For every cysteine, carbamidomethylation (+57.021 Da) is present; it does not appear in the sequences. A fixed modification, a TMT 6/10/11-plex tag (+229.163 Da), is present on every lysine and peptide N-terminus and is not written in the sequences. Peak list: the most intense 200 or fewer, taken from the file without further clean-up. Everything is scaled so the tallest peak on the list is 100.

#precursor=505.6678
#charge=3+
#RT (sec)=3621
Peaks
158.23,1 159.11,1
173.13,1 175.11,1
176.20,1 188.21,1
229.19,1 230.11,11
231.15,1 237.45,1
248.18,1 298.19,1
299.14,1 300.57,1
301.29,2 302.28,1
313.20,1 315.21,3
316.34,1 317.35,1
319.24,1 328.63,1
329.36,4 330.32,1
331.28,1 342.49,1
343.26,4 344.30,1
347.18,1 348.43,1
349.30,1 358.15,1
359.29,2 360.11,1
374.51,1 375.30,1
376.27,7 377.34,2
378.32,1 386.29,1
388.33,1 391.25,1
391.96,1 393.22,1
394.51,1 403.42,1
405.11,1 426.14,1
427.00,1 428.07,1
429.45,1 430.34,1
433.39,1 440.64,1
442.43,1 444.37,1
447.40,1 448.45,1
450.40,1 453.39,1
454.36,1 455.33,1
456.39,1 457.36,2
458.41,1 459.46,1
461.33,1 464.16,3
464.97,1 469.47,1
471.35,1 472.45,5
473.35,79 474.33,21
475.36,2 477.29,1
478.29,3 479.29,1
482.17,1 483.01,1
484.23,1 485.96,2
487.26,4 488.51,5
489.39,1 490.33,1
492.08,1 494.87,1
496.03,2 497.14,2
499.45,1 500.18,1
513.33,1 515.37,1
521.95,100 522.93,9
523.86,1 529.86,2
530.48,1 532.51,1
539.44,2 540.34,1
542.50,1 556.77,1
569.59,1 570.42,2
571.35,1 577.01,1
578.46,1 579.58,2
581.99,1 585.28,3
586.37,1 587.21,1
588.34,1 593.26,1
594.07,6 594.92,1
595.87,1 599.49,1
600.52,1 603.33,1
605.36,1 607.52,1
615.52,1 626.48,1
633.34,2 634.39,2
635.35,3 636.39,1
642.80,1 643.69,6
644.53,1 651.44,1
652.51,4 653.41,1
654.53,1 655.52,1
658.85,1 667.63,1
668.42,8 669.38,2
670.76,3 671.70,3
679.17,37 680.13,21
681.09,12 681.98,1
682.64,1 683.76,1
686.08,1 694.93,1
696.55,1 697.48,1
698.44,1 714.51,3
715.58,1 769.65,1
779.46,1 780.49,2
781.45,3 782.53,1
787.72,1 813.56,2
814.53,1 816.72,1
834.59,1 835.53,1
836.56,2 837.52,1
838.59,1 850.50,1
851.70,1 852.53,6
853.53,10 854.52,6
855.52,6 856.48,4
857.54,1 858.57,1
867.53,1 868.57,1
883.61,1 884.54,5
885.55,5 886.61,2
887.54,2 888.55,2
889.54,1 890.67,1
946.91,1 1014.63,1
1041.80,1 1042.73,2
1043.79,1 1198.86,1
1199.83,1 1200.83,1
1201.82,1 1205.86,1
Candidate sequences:
  VQIKDPK, probability 99%
PTMs: only the fixed ones
Elemental formula: C61[13C]12H126N13[15N]3O17
Monoisotopic mass: 1513.9800 Da
Precursor error: +1.0 ppm
Explained intensity: 43%
Bonds covered: 4 of 6
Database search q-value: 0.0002
Source protein: Nitrate/nitrite binding protein NrtA (nrtA, P38043)
Taxon: Synechococcus elongatus
Measured neutral mass: 1513.982 Da
Fragment ions: 376.27 (y1), 473.35 (y2), 594.07 (y6(2+)), 329.36 (b1), 457.36 (b2), 521.95 (b5(2+)), 359.29 (y1-17), 301.29 (a1), 360.11 (y1-17 13C), 377.34 (y1 13C), 458.41 (b2 13C), 474.33 (y2 13C)

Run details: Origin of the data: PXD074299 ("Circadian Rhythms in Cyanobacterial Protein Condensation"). Source organism: Synechococcus elongatus PCC 7942 = FACHB-805. Conditions of this sample: strain: PCC 7942; time: dusk; extract: insoluble pellet fraction. The protein sample was treated with trypsin for digestion. Instrument used: Orbitrap Fusion Lumos. Fragmentation used: CID. Expect fragment mass errors of up to 0.5 m/z.